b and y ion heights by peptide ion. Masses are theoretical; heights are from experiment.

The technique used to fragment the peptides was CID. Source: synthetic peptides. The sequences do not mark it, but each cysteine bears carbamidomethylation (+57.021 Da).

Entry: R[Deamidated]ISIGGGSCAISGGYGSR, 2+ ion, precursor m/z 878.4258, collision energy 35
262.151 2.0 y2
271.176 4.0 b2
319.172 12.0 y3
358.208 4.0 b3
471.293 3.0 b4
482.236 7.0 y4
514.235 1.0 y10++
528.314 1.0 b5
539.257 14.0 y5
557.751 2.0 y11++
580.790 2.0 b12++
585.336 2.0 b6
596.279 35.0 y6
642.357 1.0 b7
643.283 8.0 y14++
683.311 100.0 y7
699.825 21.0 y15++
719.343 1.0 b15++
729.389 2.0 b8
743.341 46.0 y16++
747.854 2.0 b16++
791.370 3.0 b17++
796.395 21.0 y8
799.883 10.0 y17++
867.432 13.0 y9
960.457 4.0 b10
1027.463 24.0 y10
1073.541 11.0 b11
1114.495 13.0 y11
1160.573 4.0 b12
1171.516 14.0 y12
1217.594 1.0 b13
1228.537 26.0 y13
1274.616 2.0 b14
1285.559 88.0 y14
1398.643 10.0 y15
1437.679 4.0 b15
1485.675 29.0 y16
1581.733 2.0 b17

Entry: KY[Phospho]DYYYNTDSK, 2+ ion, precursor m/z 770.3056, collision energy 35
234.145 25.0 y2
349.172 10.0 y3
372.132 15.0 b2
445.698 1.0 y7++
450.219 25.0 y4
487.159 30.0 b3
488.678 5.0 b6++
564.262 48.0 y5
584.743 2.0 y9++
596.223 2.0 b8++
650.222 28.0 b4
653.737 2.0 b9++
697.253 3.0 b10++
706.258 9.0 y10++
727.326 83.0 y6
813.286 53.0 b5
890.389 49.0 y7
976.349 50.0 b6
1053.452 59.0 y8
1090.392 20.0 b7
1168.479 26.0 y9
1191.439 8.0 b8
1306.466 100.0 b9
1393.498 12.0 b10
1411.509 32.0 y10

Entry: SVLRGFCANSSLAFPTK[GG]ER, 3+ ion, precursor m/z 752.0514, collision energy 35
228.650 1.0 b4++
257.161 1.0 b5++
273.653 2.0 y3++
300.192 4.0 b3
304.162 4.0 y2
324.177 2.0 y4++
330.695 2.0 b6++
372.704 33.0 y5++
410.710 3.0 b7++
446.238 21.0 y6++
456.293 6.0 b4
481.756 6.0 y7++
503.250 7.0 b9++
513.314 4.0 b5
538.298 10.0 y8++
546.299 14.0 y3
581.814 20.0 y9++
590.282 10.0 b11++
625.330 11.0 y10++
646.824 13.0 b12++
647.347 23.0 y4
660.383 19.0 b6
682.343 34.0 b13++
717.870 8.0 y12++
744.400 100.0 y5
797.886 5.0 y13++
804.404 6.0 b15++
820.413 8.0 b7
854.927 4.0 b16++
871.420 5.0 y14++
891.451 73.0 b8
899.931 9.0 y15++
962.505 51.0 y7
975.996 9.0 b17++
977.981 5.0 y16++
1005.493 17.0 b9
1034.523 7.0 y17++
1040.518 6.0 b18++
1075.589 9.0 y8
1084.057 1.0 y18++
1092.526 6.0 b10
1162.621 9.0 y9
1179.557 6.0 b11
1249.654 2.0 y10
1292.642 6.0 b12
1363.679 7.0 b13
1510.747 4.0 b14

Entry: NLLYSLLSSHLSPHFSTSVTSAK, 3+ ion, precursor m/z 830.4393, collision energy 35
341.218 10.0 b3
406.230 1.0 y4
504.282 2.0 b4
532.772 9.0 y10++
581.299 10.0 y11++
591.314 1.0 b5
592.330 1.0 y6
624.815 6.0 y12++
681.357 3.0 y13++
693.378 2.0 y7
704.398 2.0 b6
749.886 5.0 y14++
780.410 8.0 y8
781.920 6.0 b14++
793.402 15.0 y15++
817.482 2.0 b7
836.918 7.0 y16++
855.454 3.0 b15++
893.460 33.0 y17++
898.970 4.0 b16++
927.478 9.0 y9
950.002 17.0 y18++
993.518 57.0 y19++
1064.537 3.0 y10
1075.050 100.0 y20++
1128.605 2.0 b10
1131.592 49.0 y21++
1161.590 11.0 y11
1172.103 2.0 b22++
1241.689 6.0 b11
1248.622 6.0 y12
1328.721 8.0 b12
1361.706 1.0 y13

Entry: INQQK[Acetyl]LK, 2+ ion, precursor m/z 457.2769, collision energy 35
147.113 13.0 y1
228.134 33.0 b2
260.197 12.0 y2
343.713 9.0 y5++
356.193 11.0 b3
384.224 1.0 b6++
400.735 44.0 y6++
430.302 19.0 y3
484.251 6.0 b4
558.361 33.0 y4
654.357 10.0 b5
686.420 100.0 y5
767.441 26.0 b6
800.462 31.0 y6

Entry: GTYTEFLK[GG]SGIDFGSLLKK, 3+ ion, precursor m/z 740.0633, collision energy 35
275.208 2.7 y2
388.292 5.4 y3
396.753 9.5 y7++
423.187 6.8 b4
454.266 8.1 y8++
501.376 4.1 y4
510.808 6.8 y9++
527.764 4.1 b8++
539.319 16.2 y10++
552.230 4.1 b5
582.835 35.1 y11++
588.408 2.7 y5
599.791 4.1 b10++
645.429 21.6 y6
656.333 4.1 b11++
699.298 14.9 b6
703.904 62.1 y12++
713.846 32.4 b12++
760.446 23.0 y13++
787.380 6.8 b13++
792.498 23.0 y7
812.383 5.4 b7
833.980 100.0 y14++
859.407 5.4 b15++
898.501 40.5 y15++
907.525 21.6 y8
915.949 9.5 b16++
949.025 77.0 y16++
972.491 6.8 b17++
1020.609 4.1 y9
1030.557 81.1 y17++
1036.539 9.5 b18++
1054.520 9.5 b8
1077.630 5.4 y10
1141.552 2.7 b9
1164.662 5.4 y11
1198.574 2.7 b10
1311.658 2.7 b11
1426.685 1.4 b12

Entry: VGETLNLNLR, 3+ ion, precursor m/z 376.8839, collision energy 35
175.119 3.0 y1
201.627 20.0 y3++
258.169 9.0 y4++
288.203 1.0 y2
402.246 100.0 y3
486.777 1.0 y8++
515.330 8.0 y4
614.314 25.0 b6
727.398 15.0 b7

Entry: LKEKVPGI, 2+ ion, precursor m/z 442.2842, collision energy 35
189.123 2.0 y2
242.186 24.0 b2
286.176 59.0 y3
299.700 6.0 b5++
348.226 6.0 b6++
371.229 9.0 b3
376.737 11.0 b7++
385.245 48.0 y4
499.324 8.0 b4
513.340 13.0 y5
598.392 35.0 b5
642.382 100.0 y6
695.445 2.0 b6
752.466 4.0 b7
770.477 5.0 y7